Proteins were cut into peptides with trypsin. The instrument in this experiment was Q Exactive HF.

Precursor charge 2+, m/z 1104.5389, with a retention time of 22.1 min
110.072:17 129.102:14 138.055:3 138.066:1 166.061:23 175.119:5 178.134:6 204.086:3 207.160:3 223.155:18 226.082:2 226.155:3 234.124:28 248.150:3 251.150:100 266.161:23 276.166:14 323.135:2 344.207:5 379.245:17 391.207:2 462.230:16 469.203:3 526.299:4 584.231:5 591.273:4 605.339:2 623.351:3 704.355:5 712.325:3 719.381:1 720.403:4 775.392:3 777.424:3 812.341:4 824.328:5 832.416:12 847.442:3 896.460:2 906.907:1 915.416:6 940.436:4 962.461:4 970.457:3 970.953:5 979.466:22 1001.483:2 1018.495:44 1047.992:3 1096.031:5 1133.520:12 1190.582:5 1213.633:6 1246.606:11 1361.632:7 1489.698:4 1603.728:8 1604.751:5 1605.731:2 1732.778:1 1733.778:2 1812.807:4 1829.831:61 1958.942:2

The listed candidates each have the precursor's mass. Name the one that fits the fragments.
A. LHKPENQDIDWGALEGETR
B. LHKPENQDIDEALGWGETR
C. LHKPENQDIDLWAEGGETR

A: LHKPENQDIDWGALEGETR. For the b and y ions, the match counts are 25 for A, 21 for B and 21 for C.

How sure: 0.99
Assigned peaks: 251.150 b2, 1829.831 y16, 1018.495 y9, 266.161 HK internal, 979.466 y17 2+, 223.155 a2, 110.072 H immonium, 379.245 b3, 462.230 y4, 276.166 y2, 832.416 y8, 1133.520 y10, 1246.606 y11, 1603.728 y14, 1361.632 y12, 915.416 y16 2+, 704.355 y6, 970.953 y17-NH3 2+, 1096.031 precursor-NH3 2+, 175.119 y1, 584.231 PENQD internal, 1190.582 b10, 1489.698 y13, 1812.807 y16-NH3, 591.273 y5, 962.461 b8, 970.457 y17-H2O 2+, 775.392 y7, 226.155 KP internal, 469.203 PENQ internal, 1047.992 y18 2+, 847.442 b7, 1733.778 y15 isotope, 605.339 b5, 1732.778 y15, 719.381 b6, 906.907 y16-NH3 2+